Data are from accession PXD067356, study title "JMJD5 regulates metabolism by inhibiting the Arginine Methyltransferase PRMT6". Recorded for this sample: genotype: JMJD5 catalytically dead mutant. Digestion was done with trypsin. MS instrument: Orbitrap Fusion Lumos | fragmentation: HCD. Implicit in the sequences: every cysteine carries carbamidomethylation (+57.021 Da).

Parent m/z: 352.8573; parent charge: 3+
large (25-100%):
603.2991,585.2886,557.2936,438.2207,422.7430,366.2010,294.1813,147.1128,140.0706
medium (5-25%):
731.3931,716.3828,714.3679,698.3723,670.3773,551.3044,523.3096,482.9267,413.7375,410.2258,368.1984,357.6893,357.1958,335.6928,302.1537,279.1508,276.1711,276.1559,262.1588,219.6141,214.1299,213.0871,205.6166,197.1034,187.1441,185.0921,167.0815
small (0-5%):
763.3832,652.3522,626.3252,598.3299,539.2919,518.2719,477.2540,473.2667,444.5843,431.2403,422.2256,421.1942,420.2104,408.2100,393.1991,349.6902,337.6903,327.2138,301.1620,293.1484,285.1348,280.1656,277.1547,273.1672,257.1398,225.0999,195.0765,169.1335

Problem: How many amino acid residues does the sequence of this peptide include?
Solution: Number of residues: 9.

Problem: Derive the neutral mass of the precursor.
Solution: From (m/z − 1.00728) × 3 we get 1055.550 Da.

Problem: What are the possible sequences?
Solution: (pyro)-QTIGRSHFK
Match confidence: very strong
Other possibilities: none

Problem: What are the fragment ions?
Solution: y1 147.1128, a2 185.0921, b2-18 195.0765, b2 213.0871, y2-18 276.1711, y2-17 277.1547, y2 294.1813, int. GRS 301.1620, int. IGR 327.2138, y5(2+) 337.6903, y6-18(2+) 357.1958, y6-17(2+) 357.6893, y6(2+) 366.2010, y7-18(2+) 413.7375, y7(2+) 422.7430, y3 431.2403, int. GRSH 438.2207, y8(2+) 473.2667, y4 518.2719, b5 539.2919, a6 598.3299, b6 626.3252, y6-17 714.3679, y6 731.3931, b7 763.3832